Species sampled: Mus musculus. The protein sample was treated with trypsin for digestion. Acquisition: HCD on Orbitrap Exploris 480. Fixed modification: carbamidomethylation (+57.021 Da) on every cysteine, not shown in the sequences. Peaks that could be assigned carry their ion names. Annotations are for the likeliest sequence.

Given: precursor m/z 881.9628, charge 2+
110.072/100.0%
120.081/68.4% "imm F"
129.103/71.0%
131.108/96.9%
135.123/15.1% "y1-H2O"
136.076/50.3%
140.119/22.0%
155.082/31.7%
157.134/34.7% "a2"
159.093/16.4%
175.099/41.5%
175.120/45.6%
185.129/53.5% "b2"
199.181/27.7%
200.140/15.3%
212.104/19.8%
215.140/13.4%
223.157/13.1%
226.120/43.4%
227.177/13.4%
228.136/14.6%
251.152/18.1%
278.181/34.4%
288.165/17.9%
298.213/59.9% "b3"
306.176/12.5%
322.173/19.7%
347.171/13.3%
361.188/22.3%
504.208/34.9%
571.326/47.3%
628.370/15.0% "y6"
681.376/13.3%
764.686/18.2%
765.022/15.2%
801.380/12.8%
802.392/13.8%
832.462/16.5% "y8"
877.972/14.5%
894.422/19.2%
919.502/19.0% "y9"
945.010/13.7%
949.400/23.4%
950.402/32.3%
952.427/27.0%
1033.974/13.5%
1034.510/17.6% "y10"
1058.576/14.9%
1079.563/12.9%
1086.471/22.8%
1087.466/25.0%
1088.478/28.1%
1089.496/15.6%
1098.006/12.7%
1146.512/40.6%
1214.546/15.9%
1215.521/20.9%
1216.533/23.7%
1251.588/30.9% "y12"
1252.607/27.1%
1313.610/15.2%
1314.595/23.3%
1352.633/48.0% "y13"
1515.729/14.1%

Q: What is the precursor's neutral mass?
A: It is 1761.911 Da, since (m/z − 1.00728) × 2 gives that value.

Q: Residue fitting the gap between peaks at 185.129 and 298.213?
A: The distance between the peaks is 113.084, which fits the residue mass of leucine or isoleucine (L/I), 113.084.

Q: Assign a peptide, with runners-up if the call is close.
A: {"AILITGCDSGFGFSLAK[Label:13C(6)]": "almost certain"}

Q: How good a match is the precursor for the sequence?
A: The calculated m/z equals 881.9606; accordingly, the error equals +2.5 ppm.

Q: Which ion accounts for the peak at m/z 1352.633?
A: The ion at m/z 1352.633 is y13, corresponding to the last 13 residues (TGCDSGFGFSLAK), charge 1+.

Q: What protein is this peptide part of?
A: D-beta-hydroxybutyrate dehydrogenase, mitochondrial (Bdh1, Q80XN0), residues 57 to 73.

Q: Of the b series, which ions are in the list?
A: b2 and b3.